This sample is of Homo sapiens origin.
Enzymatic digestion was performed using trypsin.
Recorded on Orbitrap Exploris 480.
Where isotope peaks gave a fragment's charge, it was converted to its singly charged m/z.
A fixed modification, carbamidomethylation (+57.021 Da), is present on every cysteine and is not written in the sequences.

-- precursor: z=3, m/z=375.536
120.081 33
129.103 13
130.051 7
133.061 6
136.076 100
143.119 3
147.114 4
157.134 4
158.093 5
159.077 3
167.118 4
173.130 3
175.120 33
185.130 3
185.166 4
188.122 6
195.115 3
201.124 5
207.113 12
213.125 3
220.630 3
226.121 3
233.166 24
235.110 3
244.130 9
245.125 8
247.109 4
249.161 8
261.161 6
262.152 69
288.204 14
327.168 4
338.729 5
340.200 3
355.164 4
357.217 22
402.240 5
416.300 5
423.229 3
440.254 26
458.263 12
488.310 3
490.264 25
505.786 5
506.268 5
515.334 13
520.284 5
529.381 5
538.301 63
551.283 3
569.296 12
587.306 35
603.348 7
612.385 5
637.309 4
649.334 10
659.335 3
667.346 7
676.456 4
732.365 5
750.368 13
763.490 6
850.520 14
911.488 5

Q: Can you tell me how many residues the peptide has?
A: Its length is 9 residues.

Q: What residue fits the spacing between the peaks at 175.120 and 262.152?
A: It works out to 87.032, which fits serine (S) (residue mass 87.032).

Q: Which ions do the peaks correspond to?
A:
| m/z | ion |
|---|---|
| 175.120 | y1 +R |
| 262.152 | y2 +S |
| 188.122 | y3++ +L |
| 538.301 | y4 +Y |
| 667.346 | y5 +E |
| 244.130 | b2 +KD |
| 357.217 | b3 +L |
| 458.263 | b4 +T |
| 587.306 | b5 +E |
| 750.368 | b6 +Y |
| 158.093 | y1-NH3 |
| 245.125 | y2-NH3 |
| 649.334 | y5-H2O |
| 226.121 | b2-H2O |
| 440.254 | b4-H2O |
| 220.630 | b4-H2O++ |
| 569.296 | b5-H2O |
| 732.365 | b6-H2O |
| 423.229 | b7-H2O++ |
| 173.130 | internal-LS-CO |
| 201.124 | internal-LS |
| 136.076 | immonium Y |

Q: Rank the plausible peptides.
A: KDLTEYLSR (99%)

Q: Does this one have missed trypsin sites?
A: 1 altogether: after K1.

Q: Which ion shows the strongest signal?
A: The ion observed at m/z 136.076 is immonium Y. It represents the immonium ion of tyrosine.